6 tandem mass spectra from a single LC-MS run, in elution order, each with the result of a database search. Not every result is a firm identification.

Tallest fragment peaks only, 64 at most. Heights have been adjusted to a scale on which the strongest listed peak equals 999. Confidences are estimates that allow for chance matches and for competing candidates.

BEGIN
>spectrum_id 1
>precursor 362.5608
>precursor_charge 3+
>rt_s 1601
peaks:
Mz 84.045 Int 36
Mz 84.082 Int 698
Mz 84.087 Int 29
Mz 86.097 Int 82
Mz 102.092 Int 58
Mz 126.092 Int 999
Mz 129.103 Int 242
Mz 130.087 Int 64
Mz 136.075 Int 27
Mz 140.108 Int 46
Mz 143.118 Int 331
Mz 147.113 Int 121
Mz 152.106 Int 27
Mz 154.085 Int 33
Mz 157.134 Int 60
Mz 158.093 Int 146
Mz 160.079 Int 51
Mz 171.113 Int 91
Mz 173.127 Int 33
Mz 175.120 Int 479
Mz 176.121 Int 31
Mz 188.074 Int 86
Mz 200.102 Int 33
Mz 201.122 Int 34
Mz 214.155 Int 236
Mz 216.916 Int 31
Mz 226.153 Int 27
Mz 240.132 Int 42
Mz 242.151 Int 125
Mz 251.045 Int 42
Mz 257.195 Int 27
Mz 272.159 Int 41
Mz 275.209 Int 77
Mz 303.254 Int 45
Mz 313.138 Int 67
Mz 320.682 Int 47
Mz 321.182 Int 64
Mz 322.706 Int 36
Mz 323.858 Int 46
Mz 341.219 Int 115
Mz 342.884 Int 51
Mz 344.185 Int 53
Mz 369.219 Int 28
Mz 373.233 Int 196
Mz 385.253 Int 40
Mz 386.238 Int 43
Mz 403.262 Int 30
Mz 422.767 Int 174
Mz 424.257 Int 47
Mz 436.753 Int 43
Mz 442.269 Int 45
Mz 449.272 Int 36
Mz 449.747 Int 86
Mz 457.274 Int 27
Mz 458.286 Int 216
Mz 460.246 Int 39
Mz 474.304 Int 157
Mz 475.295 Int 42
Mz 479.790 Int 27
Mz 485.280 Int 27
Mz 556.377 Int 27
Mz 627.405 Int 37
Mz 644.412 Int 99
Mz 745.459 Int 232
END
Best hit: not identified

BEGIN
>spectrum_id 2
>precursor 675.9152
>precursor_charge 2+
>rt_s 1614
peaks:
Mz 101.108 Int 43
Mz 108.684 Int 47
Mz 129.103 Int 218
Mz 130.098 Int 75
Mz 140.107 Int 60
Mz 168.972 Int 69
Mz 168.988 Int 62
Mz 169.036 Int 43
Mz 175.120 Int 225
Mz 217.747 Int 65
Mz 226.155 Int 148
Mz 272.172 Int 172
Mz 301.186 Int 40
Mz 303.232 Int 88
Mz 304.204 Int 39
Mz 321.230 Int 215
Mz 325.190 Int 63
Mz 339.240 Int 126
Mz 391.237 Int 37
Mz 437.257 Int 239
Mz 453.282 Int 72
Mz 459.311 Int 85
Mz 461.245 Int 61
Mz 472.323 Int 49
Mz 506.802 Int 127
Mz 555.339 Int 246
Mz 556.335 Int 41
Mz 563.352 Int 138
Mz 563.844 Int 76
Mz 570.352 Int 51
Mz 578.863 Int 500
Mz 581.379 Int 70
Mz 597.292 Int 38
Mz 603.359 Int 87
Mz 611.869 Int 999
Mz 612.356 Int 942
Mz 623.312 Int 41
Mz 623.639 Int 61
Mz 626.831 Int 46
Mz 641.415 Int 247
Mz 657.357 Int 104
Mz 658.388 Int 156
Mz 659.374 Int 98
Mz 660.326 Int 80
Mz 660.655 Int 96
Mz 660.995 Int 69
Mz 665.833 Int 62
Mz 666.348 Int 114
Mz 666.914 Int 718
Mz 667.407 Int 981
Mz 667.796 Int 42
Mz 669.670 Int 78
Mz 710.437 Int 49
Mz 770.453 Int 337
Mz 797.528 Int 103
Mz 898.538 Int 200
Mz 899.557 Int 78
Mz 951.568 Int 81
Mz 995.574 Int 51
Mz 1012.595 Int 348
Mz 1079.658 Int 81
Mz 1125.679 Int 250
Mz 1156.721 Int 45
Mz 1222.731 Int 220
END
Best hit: KPLNKEGK[Propionyl]KPR, 80%; or KPLNKEGKK[Propionyl]PR, 10%
The site of the modification is ambiguous.
Protein: Small ribosomal subunit protein eS6 (RPS6, P62753) | Position in protein: 160-170
Assigned peaks, taking the likeliest candidate: 101.108 -> a1; 175.120 -> y1; 226.155 -> b2; 272.172 -> y2; 321.230 -> b3-H2O; 325.190 -> int(PLN); 339.240 -> b3; 453.282 -> b4; 506.802 -> y8 2+; 581.379 -> b5; 603.359 -> y10-NH3 2+; 611.869 -> y10 2+; 641.415 -> y5; 666.914 -> precursor-H2O 2+; 667.407 -> precursor-NH3 2+; 770.453 -> y6; 898.538 -> y7; 951.568 -> b8; 995.574 -> y8-NH3; 1012.595 -> y8; 1079.658 -> b9; 1125.679 -> y9; 1222.731 -> y10

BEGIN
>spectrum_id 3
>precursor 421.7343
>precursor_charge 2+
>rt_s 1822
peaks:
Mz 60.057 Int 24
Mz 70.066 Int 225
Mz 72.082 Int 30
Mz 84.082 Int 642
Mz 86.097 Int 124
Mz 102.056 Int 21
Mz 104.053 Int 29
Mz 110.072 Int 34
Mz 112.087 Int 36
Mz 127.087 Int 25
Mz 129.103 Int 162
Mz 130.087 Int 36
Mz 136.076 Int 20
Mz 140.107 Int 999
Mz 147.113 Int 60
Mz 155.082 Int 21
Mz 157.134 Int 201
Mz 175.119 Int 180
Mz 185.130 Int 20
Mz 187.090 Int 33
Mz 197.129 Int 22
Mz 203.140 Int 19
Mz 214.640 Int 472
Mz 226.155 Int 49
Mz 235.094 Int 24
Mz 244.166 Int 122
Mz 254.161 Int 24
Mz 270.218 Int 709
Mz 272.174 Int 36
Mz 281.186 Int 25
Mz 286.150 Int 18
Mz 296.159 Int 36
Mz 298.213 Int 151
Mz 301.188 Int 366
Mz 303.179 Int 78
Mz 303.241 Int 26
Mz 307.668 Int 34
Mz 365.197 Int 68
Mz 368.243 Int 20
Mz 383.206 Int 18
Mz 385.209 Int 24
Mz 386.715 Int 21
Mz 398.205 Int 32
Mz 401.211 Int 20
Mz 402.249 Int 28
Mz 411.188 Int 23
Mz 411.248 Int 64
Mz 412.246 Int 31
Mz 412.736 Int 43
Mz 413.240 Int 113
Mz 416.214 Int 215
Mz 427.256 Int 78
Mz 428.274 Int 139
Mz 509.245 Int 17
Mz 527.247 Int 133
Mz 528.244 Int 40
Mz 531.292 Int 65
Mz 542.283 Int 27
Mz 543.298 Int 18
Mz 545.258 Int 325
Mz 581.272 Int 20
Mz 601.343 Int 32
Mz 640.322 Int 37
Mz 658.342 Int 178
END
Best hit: K[Propionyl]LEDGPK, 90%
Explained intensity: 56% | Bonds covered: 6 of 6
Assigned peaks: 70.066 -> imm(P); 84.082 -> imm(K-NH3); 86.097 -> imm(L/I); 102.056 -> imm(E); 127.087 -> int(GP-CO); 129.103 -> y1-H2O; 130.087 -> y1-NH3; 147.113 -> y1; 155.082 -> int(GP); 157.134 -> a1; 226.155 -> y2-H2O; 244.166 -> y2; 270.218 -> a2; 281.186 -> b2-NH3; 298.213 -> b2; 301.188 -> y3; 398.205 -> y4-H2O; 416.214 -> y4; 427.256 -> b3; 527.247 -> y5-H2O; 542.283 -> b4; 545.258 -> y5; 658.342 -> y6

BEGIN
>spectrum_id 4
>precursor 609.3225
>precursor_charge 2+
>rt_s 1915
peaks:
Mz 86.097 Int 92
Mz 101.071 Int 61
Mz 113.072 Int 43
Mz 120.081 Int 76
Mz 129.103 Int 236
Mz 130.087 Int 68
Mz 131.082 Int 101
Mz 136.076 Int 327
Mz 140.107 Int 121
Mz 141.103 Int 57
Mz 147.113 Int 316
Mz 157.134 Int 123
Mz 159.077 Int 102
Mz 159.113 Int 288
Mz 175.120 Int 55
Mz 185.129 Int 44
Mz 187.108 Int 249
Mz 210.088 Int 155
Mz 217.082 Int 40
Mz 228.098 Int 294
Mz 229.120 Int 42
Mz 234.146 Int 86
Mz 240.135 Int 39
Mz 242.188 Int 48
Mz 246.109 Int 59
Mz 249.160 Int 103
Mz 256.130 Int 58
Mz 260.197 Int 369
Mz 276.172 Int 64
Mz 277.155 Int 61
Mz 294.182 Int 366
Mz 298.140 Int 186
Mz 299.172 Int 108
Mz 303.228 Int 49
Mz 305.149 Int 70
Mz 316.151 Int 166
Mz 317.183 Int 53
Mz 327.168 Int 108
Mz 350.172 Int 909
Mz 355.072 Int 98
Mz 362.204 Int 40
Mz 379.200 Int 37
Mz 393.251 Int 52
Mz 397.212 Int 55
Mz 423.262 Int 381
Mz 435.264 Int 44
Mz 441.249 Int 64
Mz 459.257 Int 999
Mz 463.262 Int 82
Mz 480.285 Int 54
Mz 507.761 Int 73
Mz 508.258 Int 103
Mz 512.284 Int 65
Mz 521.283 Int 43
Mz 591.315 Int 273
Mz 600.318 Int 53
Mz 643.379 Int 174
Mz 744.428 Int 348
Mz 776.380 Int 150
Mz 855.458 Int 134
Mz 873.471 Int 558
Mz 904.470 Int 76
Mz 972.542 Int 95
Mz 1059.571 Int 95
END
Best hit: ASSVETK[Propionyl]PGASK, 90%
Explained intensity: 44% | Bonds covered: 9 of 11 | Protein: Histone H1.1 (H1-1, Q02539) | Position in protein: 114-125
Assigned peaks: 129.103 -> y1-H2O; 130.087 -> y1-NH3; 131.082 -> a2; 147.113 -> y1; 159.077 -> b2; 228.098 -> b3-H2O; 234.146 -> y2; 246.109 -> b3; 298.140 -> int(SVE-H2O); 316.151 -> int(SVE); 327.168 -> b4-H2O; 362.204 -> y4; 441.249 -> y5-H2O; 459.257 -> y5; 521.283 -> y10-H2O 2+; 600.318 -> precursor-H2O 2+; 643.379 -> y6; 744.428 -> y7; 855.458 -> y8-H2O; 873.471 -> y8; 972.542 -> y9; 1059.571 -> y10

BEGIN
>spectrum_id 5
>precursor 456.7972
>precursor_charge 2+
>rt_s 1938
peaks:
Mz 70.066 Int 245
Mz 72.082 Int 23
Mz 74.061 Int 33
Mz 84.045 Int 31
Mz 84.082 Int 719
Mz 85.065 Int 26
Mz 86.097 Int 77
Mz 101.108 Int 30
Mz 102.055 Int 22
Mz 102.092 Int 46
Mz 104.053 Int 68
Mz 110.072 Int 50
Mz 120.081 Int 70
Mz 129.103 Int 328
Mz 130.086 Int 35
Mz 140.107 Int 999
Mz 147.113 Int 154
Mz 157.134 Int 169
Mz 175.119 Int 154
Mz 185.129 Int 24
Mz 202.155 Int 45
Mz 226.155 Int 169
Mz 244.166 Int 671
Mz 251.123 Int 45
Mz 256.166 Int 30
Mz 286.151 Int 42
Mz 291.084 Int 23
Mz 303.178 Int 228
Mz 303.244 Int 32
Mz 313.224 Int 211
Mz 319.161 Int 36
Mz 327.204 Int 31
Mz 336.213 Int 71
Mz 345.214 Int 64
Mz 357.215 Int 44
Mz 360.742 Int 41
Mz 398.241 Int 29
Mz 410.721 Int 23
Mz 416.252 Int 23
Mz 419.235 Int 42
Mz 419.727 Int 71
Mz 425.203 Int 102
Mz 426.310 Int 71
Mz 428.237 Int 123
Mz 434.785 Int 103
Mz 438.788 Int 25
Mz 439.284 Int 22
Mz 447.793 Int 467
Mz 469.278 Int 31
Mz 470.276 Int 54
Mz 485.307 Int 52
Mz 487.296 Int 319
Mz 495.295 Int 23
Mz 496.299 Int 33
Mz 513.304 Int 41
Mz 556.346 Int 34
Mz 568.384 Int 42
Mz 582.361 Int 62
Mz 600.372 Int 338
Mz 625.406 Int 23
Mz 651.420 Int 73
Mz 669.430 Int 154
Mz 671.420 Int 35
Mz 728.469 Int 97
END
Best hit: K[Propionyl]KLAATPK, 80%; or [Propionyl]-KKLAATPK, 10%
The site of the modification is ambiguous.
Protein: Histone H1.0 (H1-0, P07305) | Position in protein: 148-155
Assigned peaks, taking the likeliest candidate: 70.066 -> imm(P); 74.061 -> imm(T); 84.082 -> imm(K-NH3); 86.097 -> imm(L/I); 101.108 -> imm(K); 129.103 -> y1-H2O; 130.086 -> y1-NH3; 147.113 -> y1; 157.134 -> a1; 185.129 -> int(LA); 226.155 -> y2-H2O; 244.166 -> y2; 256.166 -> int(LAA); 313.224 -> b2; 327.204 -> y3-H2O; 345.214 -> y3; 357.215 -> int(LAAT); 398.241 -> y4-H2O; 416.252 -> y4; 426.310 -> b3; 447.793 -> precursor-H2O 2+; 469.278 -> y5-H2O; 568.384 -> b5; 582.361 -> y6-H2O; 600.372 -> y6; 651.420 -> b6-H2O; 669.430 -> b6; 728.469 -> y7

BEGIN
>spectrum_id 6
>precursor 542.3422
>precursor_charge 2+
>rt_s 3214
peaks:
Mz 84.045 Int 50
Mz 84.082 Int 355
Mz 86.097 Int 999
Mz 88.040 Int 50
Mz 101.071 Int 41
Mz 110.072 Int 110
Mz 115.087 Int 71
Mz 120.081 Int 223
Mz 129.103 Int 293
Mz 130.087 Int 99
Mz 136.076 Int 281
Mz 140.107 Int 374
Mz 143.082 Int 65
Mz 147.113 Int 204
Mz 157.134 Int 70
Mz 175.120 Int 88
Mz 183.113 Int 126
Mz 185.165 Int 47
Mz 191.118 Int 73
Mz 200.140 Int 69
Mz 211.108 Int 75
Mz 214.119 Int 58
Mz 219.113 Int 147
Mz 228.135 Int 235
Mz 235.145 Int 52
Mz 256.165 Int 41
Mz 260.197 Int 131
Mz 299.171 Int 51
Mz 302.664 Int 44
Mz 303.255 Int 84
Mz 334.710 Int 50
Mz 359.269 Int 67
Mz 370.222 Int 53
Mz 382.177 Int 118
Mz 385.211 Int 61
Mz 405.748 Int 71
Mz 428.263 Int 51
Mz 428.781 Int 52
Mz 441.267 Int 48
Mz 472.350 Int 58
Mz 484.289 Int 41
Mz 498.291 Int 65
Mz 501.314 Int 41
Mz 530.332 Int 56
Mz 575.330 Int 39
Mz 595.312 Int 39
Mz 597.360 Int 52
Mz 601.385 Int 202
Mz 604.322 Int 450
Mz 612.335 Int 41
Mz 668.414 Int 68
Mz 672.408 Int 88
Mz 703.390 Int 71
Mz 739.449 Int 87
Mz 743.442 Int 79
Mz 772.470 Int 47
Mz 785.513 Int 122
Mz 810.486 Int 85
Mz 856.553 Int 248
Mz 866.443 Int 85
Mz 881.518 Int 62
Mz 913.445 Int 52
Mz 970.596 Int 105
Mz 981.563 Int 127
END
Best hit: LNAK[Propionyl]EIVLK, 90%
Explained intensity: 45% | Bonds covered: 7 of 8 | Protein: Succinate--CoA ligase [GDP-forming] subunit beta, mitochondrial (SUCLG2, Q96I99) | Position in protein: 75-83
Assigned peaks: 84.045 -> imm(E-H2O); 84.082 -> imm(K-NH3); 86.097 -> imm(L/I); 129.103 -> y1-H2O; 130.087 -> y1-NH3; 147.113 -> y1; 200.140 -> a2; 211.108 -> b2-NH3; 228.135 -> b2; 260.197 -> y2; 299.171 -> b3; 359.269 -> y3; 385.211 -> int(AK[Propionyl]E); 428.781 -> y7 2+; 472.350 -> y4; 498.291 -> int(AK[Propionyl]EI); 595.312 -> b5-NH3; 612.335 -> b5; 785.513 -> y6; 856.553 -> y7; 970.596 -> y8

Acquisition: The sample under study is from Homo sapiens. Recorded for this sample: strain: U2OS; material: cells (histone gel bands from total extract). The protein sample was treated with trypsin for digestion. The instrument in this experiment was Q Exactive HF; ions were fragmented by HCD.